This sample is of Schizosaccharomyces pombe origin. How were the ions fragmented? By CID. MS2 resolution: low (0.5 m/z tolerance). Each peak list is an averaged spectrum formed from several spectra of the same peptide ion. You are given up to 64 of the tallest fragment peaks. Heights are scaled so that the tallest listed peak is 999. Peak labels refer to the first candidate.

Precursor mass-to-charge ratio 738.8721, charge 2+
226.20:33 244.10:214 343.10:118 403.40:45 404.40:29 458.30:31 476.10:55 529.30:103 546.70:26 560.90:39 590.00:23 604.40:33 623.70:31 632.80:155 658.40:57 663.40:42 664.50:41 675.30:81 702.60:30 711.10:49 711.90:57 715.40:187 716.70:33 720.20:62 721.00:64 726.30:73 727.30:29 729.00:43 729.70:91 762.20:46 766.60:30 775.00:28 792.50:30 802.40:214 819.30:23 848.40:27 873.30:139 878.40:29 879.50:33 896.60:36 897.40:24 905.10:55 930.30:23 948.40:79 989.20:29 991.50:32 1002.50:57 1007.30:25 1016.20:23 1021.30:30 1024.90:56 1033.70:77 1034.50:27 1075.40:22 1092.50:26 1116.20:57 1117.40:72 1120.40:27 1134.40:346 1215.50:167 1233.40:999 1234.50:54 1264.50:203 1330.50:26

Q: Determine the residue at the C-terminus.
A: That is lysine (K).

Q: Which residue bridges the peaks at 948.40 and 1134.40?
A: The gap amounts to 186.00; the matching residue is tryptophan (W) at residue mass 186.08.

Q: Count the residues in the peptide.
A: A total of 13 residues.

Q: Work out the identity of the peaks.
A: 226.20: y2-H2O, 244.10: y2, 343.10: y3, 529.30: y4, 604.40: b5, 632.80: y11 2+, 658.40: y5, 675.30: b6, 715.40: y6, 729.70: precursor-H2O 2+, 762.20: b7, 802.40: y7, 819.30: b8, 873.30: y8, 930.30: b9-H2O, 948.40: b9, 1002.50: y9, 1134.40: b10, 1215.50: b11-H2O, 1233.40: b11, 1234.50: b11 isotope, 1264.50: y11, 1330.50: b12

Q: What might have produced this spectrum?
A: LVFDEASGEWVPK
Confidence: very high
Alternatives: none

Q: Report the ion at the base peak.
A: The ion b11 gives the peak at m/z 1233.40; it corresponds to the first 11 residues (LVFDEASGEWV), charge 1+.